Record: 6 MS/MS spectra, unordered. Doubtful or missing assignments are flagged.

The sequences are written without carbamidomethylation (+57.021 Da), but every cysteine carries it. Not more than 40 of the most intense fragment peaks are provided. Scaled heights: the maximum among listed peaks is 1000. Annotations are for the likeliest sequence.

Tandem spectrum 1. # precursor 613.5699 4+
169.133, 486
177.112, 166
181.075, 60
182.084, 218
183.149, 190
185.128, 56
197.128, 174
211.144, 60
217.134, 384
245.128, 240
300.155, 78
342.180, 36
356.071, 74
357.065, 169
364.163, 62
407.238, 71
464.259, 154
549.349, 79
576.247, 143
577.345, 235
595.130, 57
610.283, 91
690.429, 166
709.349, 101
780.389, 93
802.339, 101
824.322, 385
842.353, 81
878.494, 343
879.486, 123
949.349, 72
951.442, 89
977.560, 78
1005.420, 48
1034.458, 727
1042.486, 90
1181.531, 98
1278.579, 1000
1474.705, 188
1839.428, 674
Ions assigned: [(1278.579, "y11"), (1034.458, "y9"), (169.133, "internal VP-CO"), (824.322, "y7"), (217.134, "internal PF-CO"), (878.494, "b9"), (245.128, "internal PF"), (577.345, "b6"), (183.149, "internal PI-CO"), (1474.705, "y13"), (197.128, "internal VP"), (690.429, "b7"), (464.259, "b5"), (576.247, "y5"), (1181.531, "y10"), (549.349, "a6"), (977.560, "b10"), (407.238, "b4"), (364.163, "y3"), (211.144, "internal PI"), (342.180, "internal PFP")]
Sequence: AVVHGILMGVPVPFPIPEPDGCK, carrying a sodium ion in place of a proton (+21.982 Da) at an undetermined site
Match confidence: fairly high, 90%
Protein's organism: Homo sapiens

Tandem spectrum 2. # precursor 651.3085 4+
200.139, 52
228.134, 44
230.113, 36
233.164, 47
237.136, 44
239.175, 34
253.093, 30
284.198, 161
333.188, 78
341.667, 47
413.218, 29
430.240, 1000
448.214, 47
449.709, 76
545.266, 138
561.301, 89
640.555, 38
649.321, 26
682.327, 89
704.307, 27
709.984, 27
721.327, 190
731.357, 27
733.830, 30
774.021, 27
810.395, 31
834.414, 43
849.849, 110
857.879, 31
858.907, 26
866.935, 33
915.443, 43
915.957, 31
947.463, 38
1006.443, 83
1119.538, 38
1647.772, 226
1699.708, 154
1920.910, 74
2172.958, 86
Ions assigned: [(430.240, "y4"), (1647.772, "b15"), (284.198, "b3"), (545.266, "y5"), (682.327, "y6"), (2172.958, "b19"), (333.188, "y3"), (1920.910, "b17"), (341.667, "y6++"), (857.879, "y15++"), (253.093, "internal HD"), (413.218, "y4-NH3")]
Sequence: GLLFPVCTPLPVEGELCHDPASR + a calcium ion in place of two protons (+37.947 Da) (site open)
Match confidence: low, 40%

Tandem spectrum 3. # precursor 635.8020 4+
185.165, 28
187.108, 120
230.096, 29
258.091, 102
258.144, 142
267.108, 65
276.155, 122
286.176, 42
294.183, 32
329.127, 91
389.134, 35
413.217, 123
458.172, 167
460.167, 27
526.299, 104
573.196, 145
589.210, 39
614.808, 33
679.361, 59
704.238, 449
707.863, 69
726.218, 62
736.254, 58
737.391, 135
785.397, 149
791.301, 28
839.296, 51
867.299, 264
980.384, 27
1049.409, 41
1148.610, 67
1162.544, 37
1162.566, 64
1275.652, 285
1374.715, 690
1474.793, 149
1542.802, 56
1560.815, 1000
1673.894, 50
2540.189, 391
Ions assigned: -
Sequence: no confident match

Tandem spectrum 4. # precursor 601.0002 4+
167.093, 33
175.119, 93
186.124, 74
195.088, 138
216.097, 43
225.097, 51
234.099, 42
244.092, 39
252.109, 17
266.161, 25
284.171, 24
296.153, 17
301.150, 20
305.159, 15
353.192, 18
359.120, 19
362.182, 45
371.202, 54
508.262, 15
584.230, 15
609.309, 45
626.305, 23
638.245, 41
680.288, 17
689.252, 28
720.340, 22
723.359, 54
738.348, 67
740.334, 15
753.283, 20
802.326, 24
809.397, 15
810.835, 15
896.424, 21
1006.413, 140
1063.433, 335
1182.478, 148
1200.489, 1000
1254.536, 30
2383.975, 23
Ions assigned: [(186.124, "b2"), (738.348, "y6"), (371.202, "y3"), (609.309, "y5"), (689.252, "b12++"), (266.161, "y2-H2O"), (802.326, "y14-NH3++"), (284.171, "y2"), (720.340, "y6-H2O"), (896.424, "y8"), (753.283, "b13++"), (301.150, "b3"), (353.192, "y3-H2O"), (680.288, "b6"), (296.153, "y5-H2O++"), (508.262, "y4"), (305.159, "y5++"), (809.397, "y7"), (810.835, "y14++")]
Sequence: GKDSYETSQLDDQSAETHSHK + a calcium ion in place of two protons (+37.947 Da) (site open)
Match confidence: fairly high, 90%
Protein's organism: Homo sapiens

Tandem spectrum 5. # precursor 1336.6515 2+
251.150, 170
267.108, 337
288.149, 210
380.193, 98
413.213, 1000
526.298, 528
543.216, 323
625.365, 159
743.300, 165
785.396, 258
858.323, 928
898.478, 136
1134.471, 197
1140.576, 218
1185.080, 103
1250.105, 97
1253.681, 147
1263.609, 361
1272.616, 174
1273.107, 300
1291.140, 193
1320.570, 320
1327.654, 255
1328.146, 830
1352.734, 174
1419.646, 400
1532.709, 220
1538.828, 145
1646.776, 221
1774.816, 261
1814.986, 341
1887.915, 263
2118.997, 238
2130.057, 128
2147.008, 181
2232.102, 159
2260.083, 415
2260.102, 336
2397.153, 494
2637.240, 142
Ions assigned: [(413.213, "y3"), (858.323, "b7"), (1328.146, "parent-NH3++"), (526.298, "y4"), (2397.153, "b20"), (1419.646, "b12"), (1263.609, "b21++"), (1814.986, "y15"), (267.108, "internal HE"), (2260.102, "b19"), (543.216, "b4-H2O"), (1320.570, "b11"), (1887.915, "b16"), (1774.816, "b15"), (785.396, "y6"), (1327.654, "parent-H2O++"), (1646.776, "b14"), (1532.709, "b13"), (1140.576, "y9"), (1134.471, "b9"), (2147.008, "b18"), (1352.734, "y11"), (251.150, "internal LH"), (743.300, "b6"), (625.365, "y5"), (2232.102, "a19"), (1253.681, "y10"), (1538.828, "y13"), (898.478, "y7"), (1185.080, "y20++"), (380.193, "internal LHE"), (1250.105, "y21-NH3++")]
Sequence: RM(ox)PCAE(-h2o)DYLSVVLNQLCVLHEK
Match confidence: low, 50%
Not ruled out: RMP(ox)CAE(-h2o)DYLSVVLNQLCVLHEK (very low, 15%); RM(ox)PCAED(-h2o)YLSVVLNQLCVLHEK (very low, 10%)

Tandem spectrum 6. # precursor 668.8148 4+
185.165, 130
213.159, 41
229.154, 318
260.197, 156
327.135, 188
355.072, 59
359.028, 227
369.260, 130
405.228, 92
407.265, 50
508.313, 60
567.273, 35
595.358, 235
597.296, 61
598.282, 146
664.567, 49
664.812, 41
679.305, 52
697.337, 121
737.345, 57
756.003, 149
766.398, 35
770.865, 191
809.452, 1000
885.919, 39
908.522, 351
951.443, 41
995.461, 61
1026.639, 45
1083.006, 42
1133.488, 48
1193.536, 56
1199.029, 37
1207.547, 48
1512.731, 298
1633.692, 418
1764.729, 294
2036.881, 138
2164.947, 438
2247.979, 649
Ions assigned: -
Sequence: no reliable match

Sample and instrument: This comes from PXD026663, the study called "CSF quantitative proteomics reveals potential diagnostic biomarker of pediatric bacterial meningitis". Biological source: Homo sapiens. CSF 50 ul, RapigestSF denaturation, DTT reduction, IAM alkylation, overnight trypsin digestion, desalting; nanoLC (EASY-nLC 1000) Q Exactive Plus, 120 min gradient, DDA HCD. enzyme=trypsin. The peak lists were processed by MaxQuant, which moves fragments of known charge to their 1+ m/z.